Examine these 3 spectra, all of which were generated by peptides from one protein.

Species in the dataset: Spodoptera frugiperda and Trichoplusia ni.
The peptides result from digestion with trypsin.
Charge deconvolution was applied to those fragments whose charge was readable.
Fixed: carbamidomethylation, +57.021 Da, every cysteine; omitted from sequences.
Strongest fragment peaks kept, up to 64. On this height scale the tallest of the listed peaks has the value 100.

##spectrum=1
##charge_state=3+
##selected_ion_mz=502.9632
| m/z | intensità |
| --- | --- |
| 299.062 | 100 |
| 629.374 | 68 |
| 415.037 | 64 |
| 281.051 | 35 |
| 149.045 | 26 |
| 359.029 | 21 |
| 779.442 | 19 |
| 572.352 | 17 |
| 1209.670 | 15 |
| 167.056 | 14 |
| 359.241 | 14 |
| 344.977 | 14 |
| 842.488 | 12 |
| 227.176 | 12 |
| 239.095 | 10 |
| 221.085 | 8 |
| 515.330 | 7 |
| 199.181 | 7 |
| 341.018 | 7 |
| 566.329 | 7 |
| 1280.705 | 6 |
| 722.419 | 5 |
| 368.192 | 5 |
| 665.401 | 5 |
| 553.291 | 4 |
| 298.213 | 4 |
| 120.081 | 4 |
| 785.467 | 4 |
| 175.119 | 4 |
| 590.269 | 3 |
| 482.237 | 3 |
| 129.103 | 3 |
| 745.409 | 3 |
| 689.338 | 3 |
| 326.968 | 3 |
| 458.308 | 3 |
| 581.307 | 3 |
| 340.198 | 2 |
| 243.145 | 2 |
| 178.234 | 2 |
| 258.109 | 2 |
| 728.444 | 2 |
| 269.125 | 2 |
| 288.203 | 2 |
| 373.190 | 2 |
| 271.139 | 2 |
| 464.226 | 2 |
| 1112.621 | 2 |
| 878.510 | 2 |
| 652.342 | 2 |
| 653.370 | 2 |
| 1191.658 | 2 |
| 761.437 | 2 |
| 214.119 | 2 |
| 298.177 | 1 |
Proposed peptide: LLAPGGGVGGVGGGVALR
Est. probability: 0.99
Peak labels:
| m/z | ion |
|---|---|
| 175.119 | y1 |
| 199.181 | a2 |
| 214.119 | GGV internal |
| 227.176 | b2 |
| 269.125 | PGGG internal |
| 271.139 | GGGV internal |
| 288.203 | y2 |
| 298.213 | b3 |
| 359.241 | y3 |
| 368.192 | PGGGV internal |
| 458.308 | y4 |
| 515.330 | y5 |
| 566.329 | b7 |
| 572.352 | y6 |
| 629.374 | y7 |
| 665.401 | b8 |
| 722.419 | b9 |
| 728.444 | y8 |
| 761.437 | b10-H2O |
| 779.442 | b10 |
| 785.467 | y9 |
| 842.488 | y10 |
| 878.510 | b11 |
| 1112.621 | y14 |
| 1209.670 | y15 |
| 1280.705 | y16 |

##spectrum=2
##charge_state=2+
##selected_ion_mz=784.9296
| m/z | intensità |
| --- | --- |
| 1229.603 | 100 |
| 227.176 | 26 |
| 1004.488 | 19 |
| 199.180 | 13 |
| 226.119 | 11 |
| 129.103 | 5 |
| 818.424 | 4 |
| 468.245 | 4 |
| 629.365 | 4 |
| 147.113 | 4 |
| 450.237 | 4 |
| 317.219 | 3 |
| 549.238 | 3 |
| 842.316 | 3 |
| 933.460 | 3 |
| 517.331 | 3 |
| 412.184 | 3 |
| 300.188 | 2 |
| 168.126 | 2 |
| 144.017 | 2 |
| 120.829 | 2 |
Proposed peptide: LLIPQADGEDELKK
Est. probability: 0.99
Peak labels:
| m/z | ion |
|---|---|
| 129.103 | y1-H2O |
| 147.113 | y1 |
| 199.180 | a2 |
| 226.119 | PQ internal |
| 227.176 | b2 |
| 412.184 | PQAD internal |
| 517.331 | y4 |
| 818.424 | y7 |
| 933.460 | y8 |
| 1004.488 | y9 |
| 1229.603 | y11 |

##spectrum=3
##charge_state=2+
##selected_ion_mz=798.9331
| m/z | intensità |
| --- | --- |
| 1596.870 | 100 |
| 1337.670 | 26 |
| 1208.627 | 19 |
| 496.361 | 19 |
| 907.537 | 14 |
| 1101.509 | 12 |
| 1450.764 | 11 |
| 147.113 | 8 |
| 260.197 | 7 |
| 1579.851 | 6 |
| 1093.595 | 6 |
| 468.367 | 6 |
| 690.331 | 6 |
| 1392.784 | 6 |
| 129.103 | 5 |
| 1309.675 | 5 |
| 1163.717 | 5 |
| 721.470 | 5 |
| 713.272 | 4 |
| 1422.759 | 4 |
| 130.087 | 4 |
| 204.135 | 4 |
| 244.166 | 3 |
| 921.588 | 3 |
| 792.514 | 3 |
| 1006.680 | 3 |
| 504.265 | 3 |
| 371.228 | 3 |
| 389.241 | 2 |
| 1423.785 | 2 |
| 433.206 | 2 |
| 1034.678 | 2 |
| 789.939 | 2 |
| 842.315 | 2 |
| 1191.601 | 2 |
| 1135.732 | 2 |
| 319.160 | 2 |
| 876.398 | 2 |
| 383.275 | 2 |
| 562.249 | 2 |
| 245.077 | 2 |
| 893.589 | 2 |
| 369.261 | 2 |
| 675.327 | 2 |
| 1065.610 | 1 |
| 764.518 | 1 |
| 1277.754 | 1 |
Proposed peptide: RLLIPQADGEDELK
Est. probability: 0.99
Peak labels:
| m/z | ion |
|---|---|
| 129.103 | y1-H2O |
| 130.087 | y1-NH3 |
| 147.113 | y1 |
| 245.077 | ED internal |
| 260.197 | y2 |
| 371.228 | y3-H2O |
| 383.275 | b3 |
| 389.241 | y3 |
| 468.367 | a4 |
| 496.361 | b4 |
| 504.265 | y4 |
| 690.331 | y6 |
| 721.470 | b6 |
| 764.518 | a7 |
| 789.939 | prec-H2O^2+ |
| 792.514 | b7 |
| 876.398 | y8 |
| 907.537 | b8 |
| 1065.610 | a10 |
| 1093.595 | b10 |
| 1101.509 | y10 |
| 1191.601 | b11-NH3 |
| 1208.627 | b11 |
| 1309.675 | y12-H2O |
| 1337.670 | b12 |
| 1422.759 | y13-H2O |
| 1450.764 | b13 |
| 1596.870 | prec |

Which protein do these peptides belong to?
Protein held out wings isoform X1 (LOC113496871, A0A7E5VUM9, Trichoplusia ni).

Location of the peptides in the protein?
RLLIPQADGEDELK (170-183), LLIPQADGEDELKK (171-184), LLAPGGGVGGVGGGVALR (236-253).

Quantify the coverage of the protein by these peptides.
9% (33 of 355 residues).